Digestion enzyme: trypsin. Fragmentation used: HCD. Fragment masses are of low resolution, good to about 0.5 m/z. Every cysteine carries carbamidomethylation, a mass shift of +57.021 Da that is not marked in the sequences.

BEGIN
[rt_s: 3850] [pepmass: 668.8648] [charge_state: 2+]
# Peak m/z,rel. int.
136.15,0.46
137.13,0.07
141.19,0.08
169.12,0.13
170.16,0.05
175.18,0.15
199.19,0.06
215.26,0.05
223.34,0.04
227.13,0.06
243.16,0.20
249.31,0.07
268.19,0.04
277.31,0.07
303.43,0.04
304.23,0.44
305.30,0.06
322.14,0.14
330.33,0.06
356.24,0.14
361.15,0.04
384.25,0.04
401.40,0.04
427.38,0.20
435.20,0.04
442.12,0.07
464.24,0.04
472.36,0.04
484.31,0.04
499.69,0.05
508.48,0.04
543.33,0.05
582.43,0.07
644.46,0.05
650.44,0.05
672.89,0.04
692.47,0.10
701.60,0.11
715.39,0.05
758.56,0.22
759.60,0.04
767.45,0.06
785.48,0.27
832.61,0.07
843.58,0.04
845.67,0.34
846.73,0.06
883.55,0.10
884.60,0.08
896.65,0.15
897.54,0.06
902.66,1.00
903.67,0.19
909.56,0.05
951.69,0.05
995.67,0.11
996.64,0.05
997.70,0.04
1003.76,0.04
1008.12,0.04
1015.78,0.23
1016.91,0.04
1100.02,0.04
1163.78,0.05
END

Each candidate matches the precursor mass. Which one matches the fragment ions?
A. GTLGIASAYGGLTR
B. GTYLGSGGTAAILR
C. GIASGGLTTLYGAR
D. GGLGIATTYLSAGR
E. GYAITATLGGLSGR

GTYLGSGGTAAILR, candidate B. A count of matched b and y ions gives 3 for A, 13 for B, 5 for C, 5 for D and 2 for E.

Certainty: 99%
Explained peaks: 175.18 (y1), 401.40 (y3), 472.36 (y4), 543.33 (y5), 644.46 (y6), 701.60 (y7), 758.56 (y8), 845.67 (y9), 902.66 (y10), 1015.78 (y11), 508.48 (y11^2+), 322.14 (b3), 435.20 (b4), 141.19 (b2-H2O), 304.23 (b3-H2O), 464.24 (a5), 136.15 (imm(Y)), 759.60 (y8 isotope), 846.73 (y9 isotope), 903.67 (y10 isotope), 1016.91 (y11 isotope)